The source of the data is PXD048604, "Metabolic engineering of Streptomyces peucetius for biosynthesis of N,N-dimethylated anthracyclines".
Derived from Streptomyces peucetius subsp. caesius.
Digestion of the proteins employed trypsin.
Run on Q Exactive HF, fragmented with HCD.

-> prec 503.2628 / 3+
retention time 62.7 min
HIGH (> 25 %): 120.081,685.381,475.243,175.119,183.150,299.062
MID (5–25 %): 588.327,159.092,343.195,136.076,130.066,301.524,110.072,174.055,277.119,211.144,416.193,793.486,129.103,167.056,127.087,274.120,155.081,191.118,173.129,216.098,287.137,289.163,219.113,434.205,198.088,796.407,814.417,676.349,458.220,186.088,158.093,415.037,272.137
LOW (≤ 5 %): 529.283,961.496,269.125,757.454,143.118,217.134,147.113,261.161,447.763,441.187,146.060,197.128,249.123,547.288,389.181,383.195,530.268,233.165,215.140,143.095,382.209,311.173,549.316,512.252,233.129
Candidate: FANTLFEPIWNR
Match probability: 0.99
Formula: C72H102N18O18; Precursor error: +3.1 ppm; Bonds covered: 9 of 11; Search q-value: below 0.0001; From protein: Glucose-6-phosphate 1-dehydrogenase (zwf, A0ABY6I145); Position in protein: 234-245; Observed mass: 1506.767 Da
Annotation: immonium F = 120.081, y_1-NH3 = 158.093, immonium W = 159.092, y_1 = 175.119, internal PI-CO = 183.150, internal AN = 186.088, a_2 = 191.118, internal TL-H2O = 197.128, internal NT-H2O = 198.088, internal PI = 211.144, internal TL = 215.140, internal NT = 216.098, b_2 = 219.113, internal LF-CO = 233.165, internal FE-CO = 249.123, internal LF = 261.161, internal ANT-H2O = 269.125, y_2-NH3 = 272.137, internal FE = 277.119, internal ANT = 287.137, y_2 = 289.163, y_5++ = 343.195, b_4-H2O = 416.193, b_4 = 434.205, y_3-NH3 = 458.220, y_3 = 475.243, b_5-H2O = 529.283, b_5-NH3 = 530.268, b_5 = 547.288, y_4 = 588.327, b_6-H2O = 676.349, y_5 = 685.381, y_6-H2O = 796.407, y_6 = 814.417, y_7 = 961.496